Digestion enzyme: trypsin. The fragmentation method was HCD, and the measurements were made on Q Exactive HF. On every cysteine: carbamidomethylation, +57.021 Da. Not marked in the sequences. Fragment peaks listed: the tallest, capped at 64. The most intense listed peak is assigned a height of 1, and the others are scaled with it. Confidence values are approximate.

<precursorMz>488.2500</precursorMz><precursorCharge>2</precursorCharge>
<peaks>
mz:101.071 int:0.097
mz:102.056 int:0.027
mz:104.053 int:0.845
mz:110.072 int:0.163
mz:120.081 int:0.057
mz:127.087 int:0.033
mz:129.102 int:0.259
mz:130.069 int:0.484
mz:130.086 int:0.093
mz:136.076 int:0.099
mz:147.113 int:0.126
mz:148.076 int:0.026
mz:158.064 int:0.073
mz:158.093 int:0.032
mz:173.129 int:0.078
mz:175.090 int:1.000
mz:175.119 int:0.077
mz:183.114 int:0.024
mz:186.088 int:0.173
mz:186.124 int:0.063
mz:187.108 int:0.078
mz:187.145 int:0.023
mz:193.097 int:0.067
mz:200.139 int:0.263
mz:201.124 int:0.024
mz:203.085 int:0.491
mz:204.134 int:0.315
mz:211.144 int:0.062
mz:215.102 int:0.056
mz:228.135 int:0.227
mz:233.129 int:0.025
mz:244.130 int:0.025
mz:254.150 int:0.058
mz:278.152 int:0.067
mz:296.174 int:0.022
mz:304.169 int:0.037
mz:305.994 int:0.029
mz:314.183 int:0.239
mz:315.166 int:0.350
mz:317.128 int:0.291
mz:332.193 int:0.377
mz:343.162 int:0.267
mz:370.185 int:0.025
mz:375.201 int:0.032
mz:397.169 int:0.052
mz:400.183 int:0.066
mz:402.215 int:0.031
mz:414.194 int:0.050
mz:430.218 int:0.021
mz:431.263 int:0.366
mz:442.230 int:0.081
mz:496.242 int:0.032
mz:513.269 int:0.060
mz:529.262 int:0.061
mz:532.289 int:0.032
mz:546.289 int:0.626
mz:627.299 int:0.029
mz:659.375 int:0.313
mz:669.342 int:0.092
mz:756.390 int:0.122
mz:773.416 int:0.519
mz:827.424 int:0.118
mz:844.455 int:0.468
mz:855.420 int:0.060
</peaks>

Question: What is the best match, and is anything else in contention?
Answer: MANIDVQGK 99%

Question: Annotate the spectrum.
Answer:
ion	m/z
y1	147.11
y2	204.13
y3	332.19
y4	431.26
y5	546.29
y6	659.38
y7	773.42
y8	844.46
b2	203.09
b3	317.13
y1-H2O	129.10
y1-NH3	130.09
y2-H2O	186.12
y2-NH3	187.11
y3-H2O	314.18
y3-NH3	315.17
y5-NH3	529.26
y7-NH3	756.39
y8-NH3	827.42
a2	175.09
int AN-CO	158.09
int AN	186.09
int NI-CO	200.14
int DV	215.10
int NI	228.14
int NID	343.16
int DVQG	400.18
int NIDV	442.23
imm Q	101.07
imm M	104.05